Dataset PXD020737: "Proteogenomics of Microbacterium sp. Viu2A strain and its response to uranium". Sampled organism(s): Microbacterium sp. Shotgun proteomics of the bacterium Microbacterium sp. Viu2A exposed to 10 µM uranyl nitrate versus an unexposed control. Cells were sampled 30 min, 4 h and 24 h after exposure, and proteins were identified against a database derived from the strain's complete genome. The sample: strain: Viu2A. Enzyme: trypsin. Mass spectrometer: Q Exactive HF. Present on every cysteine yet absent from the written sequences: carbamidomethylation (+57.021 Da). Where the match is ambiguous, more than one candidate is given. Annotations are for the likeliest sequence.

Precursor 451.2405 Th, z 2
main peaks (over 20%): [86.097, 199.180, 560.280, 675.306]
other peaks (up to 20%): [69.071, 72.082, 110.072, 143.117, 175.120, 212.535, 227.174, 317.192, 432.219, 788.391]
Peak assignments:
y1 +R 175.120
y3 +AA 317.192
y4 +D 432.219
y6 +GA 560.280
y7 +D 675.306
y8 +I 788.391
b2 +II 227.174
a2 199.180
Imm-L/I 86.097
Candidate sequences:
1. IIDGADAAR, 99%
Molecular formula: C37H64N12O14
Intensity explained: 96%
Bonds covered: 6 of 8
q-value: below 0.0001
Neutral mass: 900.466 Da
Stretches of unproven order: G4-A5